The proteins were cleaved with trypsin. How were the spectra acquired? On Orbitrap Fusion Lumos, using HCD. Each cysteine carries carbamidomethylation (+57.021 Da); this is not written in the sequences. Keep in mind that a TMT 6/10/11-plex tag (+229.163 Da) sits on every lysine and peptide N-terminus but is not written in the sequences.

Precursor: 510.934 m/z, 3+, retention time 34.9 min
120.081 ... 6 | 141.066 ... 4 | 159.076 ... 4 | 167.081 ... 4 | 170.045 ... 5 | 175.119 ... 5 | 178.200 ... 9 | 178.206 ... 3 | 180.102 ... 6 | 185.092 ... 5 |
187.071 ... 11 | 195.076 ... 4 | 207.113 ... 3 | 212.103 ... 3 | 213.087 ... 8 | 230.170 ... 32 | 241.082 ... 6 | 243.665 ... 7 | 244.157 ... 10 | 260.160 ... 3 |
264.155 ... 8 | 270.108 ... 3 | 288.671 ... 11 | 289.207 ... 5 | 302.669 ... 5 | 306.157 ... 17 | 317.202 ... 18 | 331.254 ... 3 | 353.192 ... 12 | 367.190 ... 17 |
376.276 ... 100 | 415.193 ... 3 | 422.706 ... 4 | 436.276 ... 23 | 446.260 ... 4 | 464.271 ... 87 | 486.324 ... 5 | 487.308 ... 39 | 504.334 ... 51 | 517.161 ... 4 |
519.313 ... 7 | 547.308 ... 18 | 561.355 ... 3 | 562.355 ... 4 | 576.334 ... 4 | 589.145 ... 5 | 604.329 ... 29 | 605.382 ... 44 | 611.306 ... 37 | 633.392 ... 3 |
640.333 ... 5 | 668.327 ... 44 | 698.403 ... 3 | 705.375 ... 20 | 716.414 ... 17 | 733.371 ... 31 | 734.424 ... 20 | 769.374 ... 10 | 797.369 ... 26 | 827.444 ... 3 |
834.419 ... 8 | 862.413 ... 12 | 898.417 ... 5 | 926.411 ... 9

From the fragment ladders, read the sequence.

Precursor (3+) at m/z 510.934: neutral mass 1529.780 Da.

y ladder, starting at 19.018 for water plus a proton, read from the C-terminus:
y1 376.276: +357.258 = K(+229.16)
y2 504.334: +128.058 = Q
y3 605.382: +101.048 = T
y4 734.424: +129.042 = E
Difference between MH+ and the last y ion: 796.36 = residues not identified by this step

b-ion ladder, read starting at the N-terminus, from a single proton (1.007):
b1 317.202: +316.195 = S with the terminal +229.16
b2 464.271: +147.069 = F
b3 611.306: +147.035 = M(+15.99)
b4 668.327: +57.021 = G
b5 797.369: +129.042 = E
b6 926.411: +129.042 = E
How far from the last b ion to MH+ minus water? 586.37 = residues not identified by this step

SFM(ox)GEETQK is the matched peptide, and its calculated mass is 1529.780 Da.

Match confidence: near certain
Peak annotations: 376.276 -> y1 | 504.334 -> y2 | 605.382 -> y3 | 734.424 -> y4 | 317.202 -> b1 | 464.271 -> b2 | 611.306 -> b3 | 668.327 -> b4 | 797.369 -> b5 | 926.411 -> b6 | 486.324 -> y2-H2O | 487.308 -> y2-NH3 | 244.157 -> y2-NH3++ | 716.414 -> y4-H2O | 446.260 -> b2-H2O | 547.308 -> b3-CH4SO | 604.329 -> b4-CH4SO | 733.371 -> b5-CH4SO | 862.413 -> b6-CH4SO | 289.207 -> a1 | 436.276 -> a2 | 640.333 -> a4 | 769.374 -> a5 | 898.417 -> a6 | 159.076 -> GE-CO internal | 187.071 -> GE internal | 120.081 -> Imm-F | 230.170 -> cleaved tag